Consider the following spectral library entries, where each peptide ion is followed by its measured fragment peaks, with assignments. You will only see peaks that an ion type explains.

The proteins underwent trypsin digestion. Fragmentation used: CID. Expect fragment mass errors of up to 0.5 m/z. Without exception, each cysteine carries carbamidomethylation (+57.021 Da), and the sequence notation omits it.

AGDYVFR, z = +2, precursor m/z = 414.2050
129.08 8 b2
136.08 5 imm Y
175.14 10 y1
226.16 4 b3-H2O
244.19 35 b3
322.30 72 y2
421.38 100 y3
422.39 21 y3+i
478.26 9 a5
488.25 5 b5-H2O
489.43 2 b5-H2O+i
506.28 27 b5
507.30 7 b5+i
584.39 68 y4
585.35 18 y4+i
635.38 2 b6-H2O
653.41 8 b6
654.42 2 b6+i
681.47 3 y5-H2O
699.44 60 y5
700.42 20 y5+i
738.43 4 y6-H2O
756.44 21 y6
757.46 10 y6+i
Conf.: secure, 99%

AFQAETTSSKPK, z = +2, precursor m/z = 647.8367
191.19 7 a2
219.22 7 b2
226.19 8 y2-H2O
244.23 25 y2
347.25 20 b3
372.29 10 y3
375.03 9 y7(2+)
418.24 10 b4
419.20 3 b4+i
459.37 19 y4
546.34 7 y5
730.43 9 y7-H2O
748.41 78 y7
749.41 29 b7
859.49 9 y8-H2O
877.48 75 y8
878.43 27 y8+i
905.54 3 b9-H2O
930.55 10 y9-H2O
948.49 100 y9
949.49 40 y9+i
1051.50 7 b10
1058.57 4 y10-H2O
1059.60 11 y10-NH3
1060.60 7 y10-NH3+i
1076.56 23 y10
1077.56 12 y10+i
Conf.: secure, 99%

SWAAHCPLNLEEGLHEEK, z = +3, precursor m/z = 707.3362
274.17 9 b2
519.42 14 b9(2+)
524.23 8 y4-H2O
542.33 22 y4 or y9(2+)
553.41 11 b5
575.91 24 b10(2+)
616.47 28 y16(3+)
712.37 12 y6
713.41 12 b6
784.61 32 y13(2+)
823.38 10 y7-H2O
841.40 39 y7
842.39 19 y7+i
853.14 47 y14(2+)
858.68 13 b15(2+)
888.63 24 y15(2+)
923.20 53 b16(2+)
924.19 100 y16(2+)
952.46 10 y8-H2O
970.46 32 y8
971.46 24 y8+i
987.69 20 b17(2+)
1037.43 16 b9
1038.45 11 b9+i
1083.55 14 y9
1084.53 9 y9+i
1150.48 9 b10
1197.65 10 y10
Conf.: secure, 99%

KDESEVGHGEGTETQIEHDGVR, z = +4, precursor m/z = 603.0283
331.30 17 y3
428.38 6 y4-H2O
446.40 9 y4
527.75 9 y9(2+)
614.07 4 b12(2+)
670.42 5 b6-H2O
671.51 17 y12(2+)
678.53 17 b13(2+)
688.42 7 b6
694.02 9 b19(3+)
712.42 28 y6
713.36 12 y6+i
720.12 9 b14-H2O(2+)
723.03 27 y20(3+)
745.42 9 b7
761.34 100 y21(3+)
764.64 45 y14(2+)
784.09 11 b15-H2O(2+)
792.85 14 b15(2+)
825.41 15 y7
826.56 7 y7+i
861.63 9 y16(2+)
911.01 4 y17(2+)
1054.54 3 y9
Conf.: secure, 99%

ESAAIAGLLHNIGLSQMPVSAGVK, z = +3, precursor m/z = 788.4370
461.31 10 y5
502.40 5 y10(2+)
543.22 5 b6
595.96 7 b12(2+)
615.56 19 b13-H2O(2+)
624.50 32 b13(2+)
657.46 100 y7
658.49 39 y7+i
695.38 6 b8-H2O
845.19 24 b17-H2O(2+)
854.20 89 b17(2+)
911.27 23 y18(2+)
916.51 30 y9
917.58 12 y9+i
946.46 27 y19(2+)
952.23 17 b19(2+)
1003.41 35 y10 or y20(2+)
1038.84 6 y21(2+)
1109.37 25 b23(2+) or y23-NH3(2+)
1173.70 8 y12
1190.65 10 b12
1191.70 6 b12+i
1247.70 12 b13
1248.72 6 b13+i
1360.79 10 b14
1361.76 7 b14+i
Conf.: probable, 90%

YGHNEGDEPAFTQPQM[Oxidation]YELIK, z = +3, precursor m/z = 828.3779
519.51 30 y8(2+)
535.86 8 b10(2+)
601.38 6 b5
602.26 3 b5+i
609.46 17 b11(2+)
650.70 13 b12-H2O(2+)
659.77 19 b12(2+)
665.48 6 y5
902.41 20 b8
903.43 8 b8+i
940.53 4 y7
1037.57 100 y8
1038.58 57 y8+i
1070.51 17 b10
1071.49 8 b10+i
1165.64 7 y9
1166.72 6 y9+i
1169.25 15 b20(2+)
1217.64 11 b11
1218.60 6 b11+i
1266.70 9 y10
1267.72 5 y10+i
1318.57 4 b12
1319.55 3 b12+i
1446.67 9 b13
1447.60 6 b13+i
Conf.: secure, 99%